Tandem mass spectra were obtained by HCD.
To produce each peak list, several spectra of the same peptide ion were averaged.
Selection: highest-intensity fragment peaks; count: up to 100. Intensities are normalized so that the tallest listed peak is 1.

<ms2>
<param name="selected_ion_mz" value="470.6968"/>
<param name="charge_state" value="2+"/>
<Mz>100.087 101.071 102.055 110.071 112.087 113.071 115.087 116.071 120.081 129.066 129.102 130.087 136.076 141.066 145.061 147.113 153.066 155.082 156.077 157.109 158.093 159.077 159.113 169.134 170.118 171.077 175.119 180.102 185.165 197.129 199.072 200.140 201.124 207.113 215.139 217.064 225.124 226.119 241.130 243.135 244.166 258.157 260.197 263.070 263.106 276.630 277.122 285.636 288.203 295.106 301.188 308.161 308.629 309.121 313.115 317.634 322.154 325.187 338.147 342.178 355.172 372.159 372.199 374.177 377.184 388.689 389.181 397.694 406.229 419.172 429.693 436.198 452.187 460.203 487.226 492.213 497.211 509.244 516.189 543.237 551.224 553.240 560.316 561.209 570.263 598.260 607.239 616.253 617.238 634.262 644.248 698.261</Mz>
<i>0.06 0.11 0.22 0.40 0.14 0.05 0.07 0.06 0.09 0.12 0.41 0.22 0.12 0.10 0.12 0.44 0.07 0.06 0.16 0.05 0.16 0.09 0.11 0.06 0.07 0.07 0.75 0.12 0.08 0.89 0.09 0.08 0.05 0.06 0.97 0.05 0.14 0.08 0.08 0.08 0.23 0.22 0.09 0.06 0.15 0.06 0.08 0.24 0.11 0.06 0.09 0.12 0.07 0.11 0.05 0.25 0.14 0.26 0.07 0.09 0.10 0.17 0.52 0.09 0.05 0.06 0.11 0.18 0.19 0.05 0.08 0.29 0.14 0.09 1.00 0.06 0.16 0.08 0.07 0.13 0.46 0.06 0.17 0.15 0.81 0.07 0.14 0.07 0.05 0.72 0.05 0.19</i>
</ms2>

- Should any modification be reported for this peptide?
  The answer is yes: oxidation on M3 and oxidation on M6.

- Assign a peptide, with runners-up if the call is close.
  #1 ELM[Oxidation]DNM[Oxidation]R, 0.99

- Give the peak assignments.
  487.23 → y4-CH4SO
215.14 → a2
175.12 → y1
634.26 → y5-CH4SO
372.20 → y3-CH4SO
551.22 → y4
436.20 → y3
258.16 → y2-CH4SO
102.06 → a1
698.26 → y5
372.16 → b3-H2O
158.09 → y1-NH3
225.12 → b2-H2O
322.15 → y2
112.09 → R-NH3 immonium
243.14 → b2
157.11 → y1-H2O
419.17 → y3-NH3

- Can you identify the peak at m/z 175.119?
  The ion y1 gives the peak at m/z 175.119; it corresponds to the last residue (R), charge 1+.